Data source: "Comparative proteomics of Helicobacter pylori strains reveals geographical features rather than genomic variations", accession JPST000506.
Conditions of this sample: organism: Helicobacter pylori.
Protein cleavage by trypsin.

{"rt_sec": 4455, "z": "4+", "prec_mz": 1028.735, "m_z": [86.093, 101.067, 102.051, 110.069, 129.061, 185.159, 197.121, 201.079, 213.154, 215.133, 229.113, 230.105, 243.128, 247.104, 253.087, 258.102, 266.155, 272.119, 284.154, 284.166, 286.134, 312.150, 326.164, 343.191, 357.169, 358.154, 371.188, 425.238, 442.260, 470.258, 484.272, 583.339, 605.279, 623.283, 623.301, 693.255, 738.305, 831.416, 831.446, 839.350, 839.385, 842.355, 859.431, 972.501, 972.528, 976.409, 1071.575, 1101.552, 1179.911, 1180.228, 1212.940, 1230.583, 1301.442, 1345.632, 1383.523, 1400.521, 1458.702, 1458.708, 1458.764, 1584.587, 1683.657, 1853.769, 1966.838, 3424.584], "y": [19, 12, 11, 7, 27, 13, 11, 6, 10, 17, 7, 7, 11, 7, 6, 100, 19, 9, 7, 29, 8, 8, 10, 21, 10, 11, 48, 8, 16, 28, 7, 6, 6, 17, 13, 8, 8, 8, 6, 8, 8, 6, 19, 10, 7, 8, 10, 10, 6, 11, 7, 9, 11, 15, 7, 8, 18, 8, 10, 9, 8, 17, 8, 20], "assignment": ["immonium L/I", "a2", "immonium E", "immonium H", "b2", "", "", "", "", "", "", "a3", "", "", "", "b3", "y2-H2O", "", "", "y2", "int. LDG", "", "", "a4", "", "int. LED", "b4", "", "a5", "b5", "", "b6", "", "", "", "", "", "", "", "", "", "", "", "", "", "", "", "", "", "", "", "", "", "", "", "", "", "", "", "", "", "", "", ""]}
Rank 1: GAEIVLDGTEYM[+15.9949]VLELEDILGIVGVGSC[+57.0215]C[+57.0215]HTDNHDHK (50%); alternatively GAEIVLDGVEYMVLELEDILGIVSSGSC[+57.0215]C[+57.0215]HTDNHDHK (10%)